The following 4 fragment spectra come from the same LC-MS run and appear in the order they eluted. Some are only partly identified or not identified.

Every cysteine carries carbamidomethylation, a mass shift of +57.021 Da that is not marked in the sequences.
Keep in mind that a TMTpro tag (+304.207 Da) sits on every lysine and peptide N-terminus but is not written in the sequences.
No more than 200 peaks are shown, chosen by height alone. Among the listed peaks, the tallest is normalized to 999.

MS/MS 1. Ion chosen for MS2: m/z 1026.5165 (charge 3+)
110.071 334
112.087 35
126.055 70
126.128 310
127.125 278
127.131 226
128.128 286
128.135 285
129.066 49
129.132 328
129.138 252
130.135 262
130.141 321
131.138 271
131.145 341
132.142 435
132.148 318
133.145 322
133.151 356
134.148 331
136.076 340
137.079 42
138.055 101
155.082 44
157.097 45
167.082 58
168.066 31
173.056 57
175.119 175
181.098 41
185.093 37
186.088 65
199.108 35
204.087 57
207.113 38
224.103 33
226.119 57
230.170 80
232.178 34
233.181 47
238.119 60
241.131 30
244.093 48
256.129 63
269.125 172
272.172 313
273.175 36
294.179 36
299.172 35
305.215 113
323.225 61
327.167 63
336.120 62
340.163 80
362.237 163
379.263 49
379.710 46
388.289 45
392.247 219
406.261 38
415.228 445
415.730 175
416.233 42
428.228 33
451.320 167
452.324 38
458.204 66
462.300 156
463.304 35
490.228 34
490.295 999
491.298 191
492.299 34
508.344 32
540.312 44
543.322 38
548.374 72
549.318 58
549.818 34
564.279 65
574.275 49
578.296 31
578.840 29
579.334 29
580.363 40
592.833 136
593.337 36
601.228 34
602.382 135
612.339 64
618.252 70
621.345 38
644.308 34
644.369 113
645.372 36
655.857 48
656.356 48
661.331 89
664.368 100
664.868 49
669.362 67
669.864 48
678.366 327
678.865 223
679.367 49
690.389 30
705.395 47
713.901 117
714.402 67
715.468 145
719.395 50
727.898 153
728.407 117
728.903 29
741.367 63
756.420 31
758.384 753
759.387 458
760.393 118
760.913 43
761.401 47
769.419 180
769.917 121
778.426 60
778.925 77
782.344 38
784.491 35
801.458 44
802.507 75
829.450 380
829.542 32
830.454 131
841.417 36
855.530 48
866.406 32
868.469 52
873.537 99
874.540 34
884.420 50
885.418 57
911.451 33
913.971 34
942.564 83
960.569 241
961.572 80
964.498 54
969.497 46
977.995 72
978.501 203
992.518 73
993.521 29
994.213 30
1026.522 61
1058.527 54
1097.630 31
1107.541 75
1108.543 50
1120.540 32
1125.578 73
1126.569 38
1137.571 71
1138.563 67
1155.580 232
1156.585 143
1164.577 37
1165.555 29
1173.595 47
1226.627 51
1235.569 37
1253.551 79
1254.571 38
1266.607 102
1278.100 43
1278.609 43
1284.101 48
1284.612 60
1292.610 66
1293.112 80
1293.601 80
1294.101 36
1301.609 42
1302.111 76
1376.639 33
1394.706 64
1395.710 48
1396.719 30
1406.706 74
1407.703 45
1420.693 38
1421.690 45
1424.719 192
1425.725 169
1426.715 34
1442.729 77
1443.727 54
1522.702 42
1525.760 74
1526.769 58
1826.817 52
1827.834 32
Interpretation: SPLLSASHSGNVTPTAPPYLQESS(ph)PR 0.70; SPLLSASHSGNVTPTAPPYLQES(ph)SPR 0.25
Protein match: Type 2 phosphatidylinositol 4,5-bisphosphate 4-phosphatase (PIP4P2, Q8N4L2)
Taxon: Homo sapiens
Precursor neutral mass: 3076.528 Da
Explained peaks for the first candidate: 175.12 (y1 +R), 272.17 (y2 +P), 1253.55 (y10), 1522.70 (y13 +PTA), 392.25 (b1 +S), 602.38 (b3 +PL), 715.47 (b4 +L), 802.51 (b5 +S), 873.54 (b6 +A), 960.57 (b7 +S), 1097.63 (b8 +H), 549.32 (b8^2), 592.83 (b9^2 +S), 621.35 (b10^2 +G), 678.37 (b11^2 +N), 727.90 (b12^2 +V), 778.43 (b13^2 +T), 428.23 (y4-H3PO4), 1058.53 (y9-H3PO4), 1155.58 (y10-H3PO4), 578.30 (y10-H3PO4^2), 1226.63 (y11-H3PO4), 1424.72 (y13-H3PO4), 1525.76 (y14-H3PO4), 784.49 (b5-H2O), 855.53 (b6-H2O), 942.56 (b7-H2O), 540.31 (b8-H2O^2), 612.34 (b10-H2O^2), 669.36 (b11-H2O^2), 769.42 (b13-H2O^2), 868.47 (b15-H2O^2), 110.07 (H immonium), 112.09 (R-NH3 immonium), 136.08 (Y immonium), 305.22 (whole tag), 126.13 (tag reporter), 127.13 (tag reporter), 127.13 (tag reporter), 128.13 (tag reporter), 128.14 (tag reporter), 129.13 (tag reporter), 129.14 (tag reporter), 130.14 (tag reporter), 130.14 (tag reporter), 131.14 (tag reporter), 131.15 (tag reporter), 132.14 (tag reporter), 132.15 (tag reporter), 133.15 (tag reporter), 133.15 (tag reporter), 134.15 (tag reporter), 137.08 (Y immonium 13C), 273.18 (y2 13C), 549.82 (b8^2 13C), 593.34 (b9^2 13C), 669.86 (b11-H2O^2 13C), 678.87 (b11^2 13C), 679.37 (b11^2 13C2), 769.92 (b13-H2O^2 13C), 778.93 (b13^2 13C), 874.54 (b6 13C), 961.57 (b7 13C), 1156.59 (y10-H3PO4 13C), 1425.73 (y13-H3PO4 13C), 1526.77 (y14-H3PO4 13C)

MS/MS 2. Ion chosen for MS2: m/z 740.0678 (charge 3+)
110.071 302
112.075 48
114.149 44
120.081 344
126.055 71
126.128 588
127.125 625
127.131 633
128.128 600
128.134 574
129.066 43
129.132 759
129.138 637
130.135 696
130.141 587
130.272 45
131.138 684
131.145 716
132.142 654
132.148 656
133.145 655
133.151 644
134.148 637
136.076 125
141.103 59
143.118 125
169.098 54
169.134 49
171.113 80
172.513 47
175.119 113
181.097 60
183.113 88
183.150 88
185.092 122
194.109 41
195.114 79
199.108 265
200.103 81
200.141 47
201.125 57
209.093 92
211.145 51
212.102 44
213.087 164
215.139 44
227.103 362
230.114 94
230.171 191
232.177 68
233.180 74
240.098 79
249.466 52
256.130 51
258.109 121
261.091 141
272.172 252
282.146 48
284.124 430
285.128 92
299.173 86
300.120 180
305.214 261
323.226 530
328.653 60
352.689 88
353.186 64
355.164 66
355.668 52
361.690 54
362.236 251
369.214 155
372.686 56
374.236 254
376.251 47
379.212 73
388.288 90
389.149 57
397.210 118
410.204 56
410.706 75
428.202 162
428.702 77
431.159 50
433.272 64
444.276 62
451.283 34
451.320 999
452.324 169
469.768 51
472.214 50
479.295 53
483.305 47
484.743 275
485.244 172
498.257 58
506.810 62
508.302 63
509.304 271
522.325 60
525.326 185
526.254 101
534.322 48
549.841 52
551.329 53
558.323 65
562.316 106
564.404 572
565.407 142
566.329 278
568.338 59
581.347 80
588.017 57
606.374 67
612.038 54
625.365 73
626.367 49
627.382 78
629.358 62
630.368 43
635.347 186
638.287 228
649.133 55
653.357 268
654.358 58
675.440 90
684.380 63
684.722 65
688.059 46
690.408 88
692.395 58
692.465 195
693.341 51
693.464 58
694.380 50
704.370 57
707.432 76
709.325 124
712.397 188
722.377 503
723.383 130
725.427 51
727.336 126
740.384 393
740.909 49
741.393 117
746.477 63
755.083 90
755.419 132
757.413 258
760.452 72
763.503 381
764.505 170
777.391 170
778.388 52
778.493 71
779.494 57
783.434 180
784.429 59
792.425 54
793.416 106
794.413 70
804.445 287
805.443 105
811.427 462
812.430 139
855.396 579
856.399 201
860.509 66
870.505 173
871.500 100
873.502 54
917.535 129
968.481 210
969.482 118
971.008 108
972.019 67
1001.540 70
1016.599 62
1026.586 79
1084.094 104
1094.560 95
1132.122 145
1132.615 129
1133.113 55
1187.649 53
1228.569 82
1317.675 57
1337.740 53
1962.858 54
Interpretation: S(ph)PSAQLMEQVAQLK 0.99
Modified residues: phosphorylation on S1
Calculated mass: 2217.1726 Da
Share of listed intensity explained: 50%
Protein match: Dynactin subunit 1 (DCTN1, Q14203)
Taxon: Homo sapiens
Precursor neutral mass: 2217.182 Da
Order not fixed by the main ion series: P2-A4, M7-E8, Q9-V10
Explained peaks: 451.32 (y1 +K), 564.40 (y2 +L), 692.47 (y3 +Q), 763.50 (y4 +A), 472.21 (b1 +S(ph)), 727.34 (b4 +PSA), 855.40 (b5 +Q), 968.48 (b6 +L), 1228.57 (b8 +ME), 675.44 (y3-NH3), 746.48 (y4-NH3), 558.32 (b3-H3PO4), 638.29 (b3-H2O), 629.36 (b4-H3PO4), 709.33 (b4-H2O), 757.41 (b5-H3PO4), 870.51 (b6-H3PO4), 1001.54 (b7-H3PO4), 256.13 (internal-PSA), 299.17 (internal-QVA), 389.15 (internal-MEQ), 305.21 (whole tag), 126.13 (tag reporter), 127.13 (tag reporter), 127.13 (tag reporter), 128.13 (tag reporter), 128.13 (tag reporter), 129.13 (tag reporter), 129.14 (tag reporter), 130.14 (tag reporter), 130.14 (tag reporter), 131.14 (tag reporter), 131.15 (tag reporter), 132.14 (tag reporter), 132.15 (tag reporter), 133.15 (tag reporter), 133.15 (tag reporter), 134.15 (tag reporter), 452.32 (y1 13C), 565.41 (y2 13C), 693.46 (y3 13C), 764.51 (y4 13C), 856.40 (b5 13C), 969.48 (b6 13C)

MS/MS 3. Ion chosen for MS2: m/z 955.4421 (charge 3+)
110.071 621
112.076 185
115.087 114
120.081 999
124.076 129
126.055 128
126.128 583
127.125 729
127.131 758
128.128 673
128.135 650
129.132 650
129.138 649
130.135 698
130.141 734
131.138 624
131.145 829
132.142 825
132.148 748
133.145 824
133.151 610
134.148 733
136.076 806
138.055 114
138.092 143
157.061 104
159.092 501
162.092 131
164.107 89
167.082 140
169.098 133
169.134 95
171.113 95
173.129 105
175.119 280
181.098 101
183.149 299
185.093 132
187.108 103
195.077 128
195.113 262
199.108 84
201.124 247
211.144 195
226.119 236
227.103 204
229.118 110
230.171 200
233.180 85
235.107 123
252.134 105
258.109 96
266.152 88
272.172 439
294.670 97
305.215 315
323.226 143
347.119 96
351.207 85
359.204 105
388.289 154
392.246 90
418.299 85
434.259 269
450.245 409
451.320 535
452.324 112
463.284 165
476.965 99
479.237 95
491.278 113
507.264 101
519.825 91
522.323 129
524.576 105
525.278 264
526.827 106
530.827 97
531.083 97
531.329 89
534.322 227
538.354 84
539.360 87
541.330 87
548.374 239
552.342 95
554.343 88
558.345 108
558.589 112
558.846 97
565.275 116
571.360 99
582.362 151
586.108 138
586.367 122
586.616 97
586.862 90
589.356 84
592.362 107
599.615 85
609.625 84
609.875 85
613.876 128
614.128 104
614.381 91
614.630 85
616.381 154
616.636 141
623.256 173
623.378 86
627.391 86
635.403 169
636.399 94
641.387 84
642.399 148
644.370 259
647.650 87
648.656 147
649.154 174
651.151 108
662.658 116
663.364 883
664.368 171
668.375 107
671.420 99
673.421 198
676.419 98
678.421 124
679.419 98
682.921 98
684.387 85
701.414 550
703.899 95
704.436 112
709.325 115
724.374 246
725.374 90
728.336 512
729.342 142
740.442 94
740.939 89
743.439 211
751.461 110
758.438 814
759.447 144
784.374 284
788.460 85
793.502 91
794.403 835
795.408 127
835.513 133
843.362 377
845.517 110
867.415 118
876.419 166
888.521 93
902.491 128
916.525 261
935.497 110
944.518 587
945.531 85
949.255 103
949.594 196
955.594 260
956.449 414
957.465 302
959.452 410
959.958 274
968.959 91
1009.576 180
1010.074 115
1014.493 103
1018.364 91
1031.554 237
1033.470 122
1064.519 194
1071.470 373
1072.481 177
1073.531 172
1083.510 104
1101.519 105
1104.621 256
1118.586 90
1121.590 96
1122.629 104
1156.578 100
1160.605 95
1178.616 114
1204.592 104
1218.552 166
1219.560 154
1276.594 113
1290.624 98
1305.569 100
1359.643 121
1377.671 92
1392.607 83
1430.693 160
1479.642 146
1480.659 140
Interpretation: EGPLGWSSDGSLGSVLLDS(ph)PS(ph)SPR 0.70; EGPLGWSSDGSLGSVLLDS(ph)PSS(ph)PR 0.30
Protein match: LIM domain-containing protein 1 (LIMD1, Q9UGP4)
Taxon: Homo sapiens
Precursor neutral mass: 2863.304 Da
Explained peaks for the first candidate: 175.12 (y1 +R), 272.17 (y2 +P), 359.20 (y3 +S), 623.26 (y5 +PS(ph)), 1018.36 (y8 +LDS(ph)), 434.26 (b1 +E), 491.28 (b2 +G), 701.41 (b4 +PL), 758.44 (b5 +G), 944.52 (b6 +W), 1031.55 (b7 +S), 1118.59 (b8 +S), 1290.62 (b10 +DG), 1377.67 (b11 +S), 525.28 (y5-H3PO4), 1033.47 (y9-H3PO4), 1276.59 (y12-H3PO4), 1359.64 (b11-H2O), 463.28 (a2), 673.42 (a4), 916.53 (a6), 347.12 (internal-SSDG), 159.09 (W immonium), 305.22 (whole tag), 126.13 (tag reporter), 127.13 (tag reporter), 127.13 (tag reporter), 128.13 (tag reporter), 128.14 (tag reporter), 129.13 (tag reporter), 129.14 (tag reporter), 130.14 (tag reporter), 130.14 (tag reporter), 131.14 (tag reporter), 131.15 (tag reporter), 132.14 (tag reporter), 132.15 (tag reporter), 133.15 (tag reporter), 133.15 (tag reporter), 134.15 (tag reporter), 759.45 (b5 13C)

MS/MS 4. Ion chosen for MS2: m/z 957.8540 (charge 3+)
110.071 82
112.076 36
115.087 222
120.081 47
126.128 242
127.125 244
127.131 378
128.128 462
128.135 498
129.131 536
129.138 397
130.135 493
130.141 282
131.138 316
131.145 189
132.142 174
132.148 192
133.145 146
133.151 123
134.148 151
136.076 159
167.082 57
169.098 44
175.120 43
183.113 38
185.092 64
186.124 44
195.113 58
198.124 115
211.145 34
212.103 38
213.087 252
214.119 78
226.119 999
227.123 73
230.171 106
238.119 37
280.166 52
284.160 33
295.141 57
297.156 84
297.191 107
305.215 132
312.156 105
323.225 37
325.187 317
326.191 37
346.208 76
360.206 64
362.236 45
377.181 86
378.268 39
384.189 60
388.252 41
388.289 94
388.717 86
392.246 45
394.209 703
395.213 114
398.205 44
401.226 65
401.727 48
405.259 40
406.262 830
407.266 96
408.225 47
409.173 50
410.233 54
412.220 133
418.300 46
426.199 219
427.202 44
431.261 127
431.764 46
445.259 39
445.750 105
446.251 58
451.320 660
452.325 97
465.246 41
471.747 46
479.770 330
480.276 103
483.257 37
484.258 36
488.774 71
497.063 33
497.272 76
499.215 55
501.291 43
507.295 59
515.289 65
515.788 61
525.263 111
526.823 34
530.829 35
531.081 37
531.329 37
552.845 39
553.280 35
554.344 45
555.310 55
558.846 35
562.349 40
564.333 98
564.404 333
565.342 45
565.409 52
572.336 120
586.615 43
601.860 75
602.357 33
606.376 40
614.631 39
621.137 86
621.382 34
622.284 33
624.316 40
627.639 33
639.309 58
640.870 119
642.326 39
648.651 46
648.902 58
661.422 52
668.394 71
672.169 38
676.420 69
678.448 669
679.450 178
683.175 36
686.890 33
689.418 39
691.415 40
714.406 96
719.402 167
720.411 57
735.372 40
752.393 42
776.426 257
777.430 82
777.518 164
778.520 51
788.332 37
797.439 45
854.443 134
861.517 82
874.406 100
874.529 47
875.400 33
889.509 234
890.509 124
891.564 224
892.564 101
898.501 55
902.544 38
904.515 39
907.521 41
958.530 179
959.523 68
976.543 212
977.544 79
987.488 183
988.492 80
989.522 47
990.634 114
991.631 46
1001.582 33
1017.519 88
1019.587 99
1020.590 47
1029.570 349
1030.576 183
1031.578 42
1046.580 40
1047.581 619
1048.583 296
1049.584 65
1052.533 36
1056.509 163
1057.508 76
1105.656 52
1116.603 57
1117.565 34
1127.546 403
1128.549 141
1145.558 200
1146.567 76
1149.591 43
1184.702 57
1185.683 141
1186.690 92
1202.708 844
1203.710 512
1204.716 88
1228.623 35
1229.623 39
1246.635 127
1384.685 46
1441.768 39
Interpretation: TPS(ph)FGISAPQVSIPDVNVNLK 0.98
Modified residues: phosphorylation on S3
Calculated mass: 2870.5440 Da
Share of listed intensity explained: 68%
Protein match: Neuroblast differentiation-associated protein AHNAK (AHNAK, Q09666)
Taxon: Homo sapiens
Precursor neutral mass: 2870.540 Da
Order not fixed by the main ion series: P2-G5, S7-A8, P9-I13
Explained peaks: 451.32 (y1 +K), 564.40 (y2 +L), 678.45 (y3 +N), 777.52 (y4 +V), 891.56 (y5 +N), 990.63 (y6 +V), 1105.66 (y7 +D), 1202.71 (y8 +P), 601.86 (y8^2), 406.26 (b1 +T), 874.41 (b5), 987.49 (b6 +I), 1145.56 (b8 +SA), 661.42 (y3-NH3), 874.53 (y5-NH3), 1184.70 (y8-H2O), 1185.68 (y8-NH3), 1019.59 (y17-NH3^2), 572.34 (b3-H3PO4), 719.40 (b4-H3PO4), 776.43 (b5-H3PO4), 889.51 (b6-H3PO4), 976.54 (b7-H3PO4), 1056.51 (b7-H2O), 1047.58 (b8-H3PO4), 1127.55 (b8-H2O), 378.27 (a1), 642.33 (a3), 1117.57 (a8), 169.10 (internal-AP), 185.09 (internal-PD-CO), 186.12 (internal-VN-CO), 198.12 (internal-PQ-CO), 211.15 (internal-IP), 213.09 (internal-PD), 214.12 (internal-VN), 226.12 (internal-PQ), 297.16 (internal-APQ), 312.16 (internal-PDV), 325.19 (internal-PQV), 384.19 (internal-SAPQ), 412.22 (internal-PQVS), 426.20 (internal-PDVN), 639.31 (internal-PDVNVN), 120.08 (F immonium), 305.22 (whole tag), 126.13 (tag reporter), 127.13 (tag reporter), 127.13 (tag reporter), 128.13 (tag reporter), 128.14 (tag reporter), 129.13 (tag reporter), 129.14 (tag reporter), 130.14 (tag reporter), 130.14 (tag reporter), 131.14 (tag reporter), 131.15 (tag reporter), 132.14 (tag reporter), 132.15 (tag reporter), 133.15 (tag reporter), 133.15 (tag reporter), 134.15 (tag reporter), 227.12 (internal-PQ 13C), 326.19 (internal-PQV 13C), 407.27 (b1 13C), 427.20 (internal-PDVN 13C), 452.33 (y1 13C), 565.41 (y2 13C), 602.36 (y8^2 13C), 679.45 (y3 13C), 720.41 (b4-H3PO4 13C), 777.43 (b5-H3PO4 13C), 778.52 (y4 13C), 890.51 (b6-H3PO4 13C), 892.56 (y5 13C), 977.54 (b7-H3PO4 13C), 988.49 (b6 13C), 991.63 (y6 13C), 1048.58 (b8-H3PO4 13C), 1049.58 (b8-H3PO4 13C2), 1057.51 (b7-H2O 13C), 1128.55 (b8-H2O 13C), 1146.57 (b8 13C), 1186.69 (y8-NH3 13C), 1203.71 (y8 13C), 1204.72 (y8 13C2)

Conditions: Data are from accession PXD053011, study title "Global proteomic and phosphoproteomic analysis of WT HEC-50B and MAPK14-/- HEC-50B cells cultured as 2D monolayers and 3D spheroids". Biological source: Homo sapiens. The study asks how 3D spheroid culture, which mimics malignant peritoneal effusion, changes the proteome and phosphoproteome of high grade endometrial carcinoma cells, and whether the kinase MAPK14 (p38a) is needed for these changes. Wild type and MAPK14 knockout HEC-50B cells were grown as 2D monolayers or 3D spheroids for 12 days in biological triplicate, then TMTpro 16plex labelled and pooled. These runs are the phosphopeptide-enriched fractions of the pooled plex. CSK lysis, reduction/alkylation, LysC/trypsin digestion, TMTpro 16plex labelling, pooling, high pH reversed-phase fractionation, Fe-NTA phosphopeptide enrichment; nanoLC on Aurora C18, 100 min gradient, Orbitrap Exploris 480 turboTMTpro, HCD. Recorded for this sample: strain: HEC-50B; material: cells; time: 12 days culture; extract: phosphopeptides (Fe-NTA enrichment); mixed conditions: wild type and MAPK14 knockout, 2D monolayer and 3D spheroid; fraction: 3. Peptides were generated by digestion with trypsin. The fragmentation method was HCD, and the measurements were made on Orbitrap Exploris 480.